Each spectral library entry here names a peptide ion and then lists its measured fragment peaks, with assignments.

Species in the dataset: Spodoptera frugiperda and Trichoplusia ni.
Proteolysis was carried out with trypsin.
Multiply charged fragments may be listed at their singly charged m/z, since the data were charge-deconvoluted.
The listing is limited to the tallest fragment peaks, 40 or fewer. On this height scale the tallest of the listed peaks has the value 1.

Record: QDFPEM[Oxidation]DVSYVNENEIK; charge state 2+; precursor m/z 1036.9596
120.081 ... 0.24 (immonium F);
147.113 ... 0.09 (y1+);
199.107 ... 0.08 (PE-CO internal);
215.140 ... 0.07;
226.082 ... 0.20 (b2-H2O+);
227.066 ... 0.08 (b2-NH3+);
227.103 ... 0.27 (PE internal);
244.093 ... 0.62 (b2+);
248.161 ... 0.07;
260.198 ... 0.15 (y2+);
361.243 ... 0.06;
373.148 ... 0.09 (b3-H2O+);
374.135 ... 0.30 (b3-NH3+);
391.162 ... 0.33 (b3+);
487.177 ... 0.16 (NENE internal);
489.164 ... 0.50 (PEM[Oxidation]D internal);
503.284 ... 0.17 (y4+);
560.234 ... 0.08;
588.238 ... 0.22 (PEM[Oxidation]DV internal);
632.327 ... 0.17 (y5+);
746.370 ... 0.54 (y6+);
792.355 ... 0.07;
845.441 ... 0.41 (y7+);
915.415 ... 0.07 (y15++);
996.464 ... 0.07;
1008.499 ... 0.33 (y8+);
1028.452 ... 0.09 (precursor-NH3++);
1078.512 ... 0.07 (y9-NH3+);
1095.535 ... 1.00 (y9+);
1194.598 ... 0.33 (y10+);
1309.620 ... 0.41 (y11+);
1393.661 ... 0.15;
1456.664 ... 0.12 (y12+);
1503.711 ... 0.08;
1521.694 ... 0.06;
1618.759 ... 0.54 (y14-CH4SO+);
1682.750 ... 0.43 (y14+);
1682.767 ... 0.49;
1685.846 ... 0.06;
2074.071 ... 0.61
Conf.: almost certain

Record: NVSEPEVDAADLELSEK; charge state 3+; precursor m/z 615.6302
129.102 ... 0.09 (y1-H2O+);
147.113 ... 0.13 (y1+);
157.097 ... 0.11;
169.097 ... 0.11;
185.092 ... 0.10;
186.124 ... 0.65 (a2+);
187.071 ... 0.13 (DA internal);
199.108 ... 0.09 (EP-CO internal);
201.124 ... 0.14 (LS internal);
214.119 ... 0.40 (b2+);
215.103 ... 0.12 (VD internal);
227.102 ... 0.30 (EP internal);
258.109 ... 0.09 (DAA internal);
326.171 ... 0.15 (PEV internal);
363.187 ... 0.35 (y3+);
412.182 ... 0.21 (b4-H2O+);
430.193 ... 0.21 (b4+);
441.198 ... 0.48 (PEVD internal);
456.222 ... 0.11;
476.272 ... 0.31 (y4+);
573.300 ... 0.23;
605.313 ... 0.38 (y5+);
656.289 ... 0.39 (b6+);
676.374 ... 0.15;
718.401 ... 0.44 (y6+);
755.354 ... 0.09 (b7+);
798.390 ... 0.10;
833.426 ... 1.00 (y7+);
870.391 ... 0.12 (b8+);
876.488 ... 0.10;
904.465 ... 0.90 (y8+);
975.501 ... 0.35 (y9+);
984.464 ... 0.14;
991.517 ... 0.11;
1048.539 ... 0.39;
1090.527 ... 0.65 (y10+);
1189.607 ... 0.16 (y11+);
1190.593 ... 0.09;
1415.692 ... 0.29 (y13+);
1844.928 ... 0.22
Conf.: almost certain

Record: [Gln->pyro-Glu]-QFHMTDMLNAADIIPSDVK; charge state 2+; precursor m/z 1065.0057
147.112 ... 0.05 (y1+);
246.182 ... 0.14 (y2+);
300.119 ... 0.17 (PSD internal);
361.210 ... 0.05 (y3+);
368.172 ... 0.11 (a3+);
371.191 ... 0.12 (AADI internal);
396.167 ... 0.62 (b3+);
399.188 ... 0.13 (PSDV internal);
443.140 ... 0.03;
448.241 ... 0.05 (y4+);
499.213 ... 0.05 (a4+);
527.207 ... 0.15 (b4+);
527.286 ... 0.07 (y5-H2O+);
545.294 ... 1.00 (y5+);
574.375 ... 0.02;
610.247 ... 0.02 (b5-H2O+);
628.251 ... 0.10 (b5+);
658.381 ... 0.13 (y6+);
725.275 ... 0.04 (b6-H2O+);
743.281 ... 0.52 (b6+);
771.468 ... 0.03 (y7+);
846.333 ... 0.05 (a7+);
874.322 ... 0.27 (b7+);
886.478 ... 0.05 (y8+);
987.404 ... 0.21 (b8+);
1101.445 ... 0.22 (b9+);
1115.576 ... 0.06;
1142.603 ... 0.08 (y11+);
1172.490 ... 0.13 (b10+);
1243.528 ... 0.10 (b11+);
1340.538 ... 0.04 (b12-H2O+);
1358.556 ... 0.48 (b12+);
1386.705 ... 0.04 (y13+);
1471.642 ... 0.17 (b13+);
1501.761 ... 0.05 (y14+);
1584.713 ... 0.06 (b14+);
1585.737 ... 0.06;
1602.796 ... 0.08 (y15+);
1734.835 ... 0.04;
2130.017 ... 0.06
Conf.: almost certain

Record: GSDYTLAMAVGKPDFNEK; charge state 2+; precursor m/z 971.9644
121.053 ... 0.03;
129.102 ... 0.04 (y1-H2O+);
129.858 ... 0.04;
136.076 ... 0.15 (immonium Y);
148.706 ... 0.03;
162.427 ... 0.04;
184.334 ... 0.04;
258.144 ... 0.05 (y2-H2O+);
260.087 ... 0.05 (b3+);
358.109 ... 0.04;
395.154 ... 0.06;
506.187 ... 0.16 (b5-H2O+);
524.192 ... 0.06 (b5+);
537.266 ... 0.08 (y4+);
574.256 ... 0.07;
591.285 ... 0.06;
619.274 ... 0.08 (b6-H2O+);
637.288 ... 0.08 (b6+);
672.315 ... 0.06;
749.349 ... 1.00 (y6+);
877.444 ... 0.20 (y7+);
934.462 ... 0.59 (y8+);
1033.519 ... 0.35 (y9+);
1104.562 ... 0.50 (y10+);
1195.429 ... 0.05;
1235.608 ... 0.56 (y11+);
1306.656 ... 0.49 (y12+);
1307.641 ... 0.24;
1419.743 ... 0.16 (y13+);
1420.699 ... 0.05;
1520.769 ... 0.16 (y14+);
1894.554 ... 0.05
Conf.: almost certain

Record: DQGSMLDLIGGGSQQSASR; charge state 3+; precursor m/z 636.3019
133.061 ... 0.04;
227.066 ... 0.02 (b2-NH3+);
229.118 ... 0.02 (LD internal);
244.093 ... 0.06 (b2+);
258.095 ... 0.03;
262.152 ... 0.04 (y2+);
301.116 ... 0.02 (b3+);
333.189 ... 0.04 (y3+);
360.155 ... 0.02;
388.146 ... 0.02 (b4+);
420.220 ... 0.11 (y4+);
467.720 ... 0.03 (y10++);
501.167 ... 0.03;
504.212 ... 0.02;
519.187 ... 0.02 (b5+);
524.266 ... 0.02 (y11++);
531.256 ... 0.02 (y5-NH3+);
548.280 ... 0.13 (y5+);
572.316 ... 0.05;
579.297 ... 0.04;
615.245 ... 0.02 (b6-NH3+);
617.297 ... 0.02;
632.270 ... 0.04 (b6+);
659.312 ... 0.02 (y6-NH3+);
676.338 ... 0.09 (y6+);
712.254 ... 0.03;
726.364 ... 0.07;
729.279 ... 0.03;
730.263 ... 0.02;
747.298 ... 0.18 (b7+);
763.370 ... 0.06 (y7+);
820.390 ... 0.09 (y8+);
842.369 ... 0.09 (b8-H2O+);
860.385 ... 0.16 (b8+);
877.412 ... 0.21 (y9+);
883.470 ... 0.02;
916.423 ... 0.07 (y10-H2O+);
917.411 ... 0.07 (y10-NH3+);
934.434 ... 1.00 (y10+);
1047.521 ... 0.11 (y11+)
Conf.: almost certain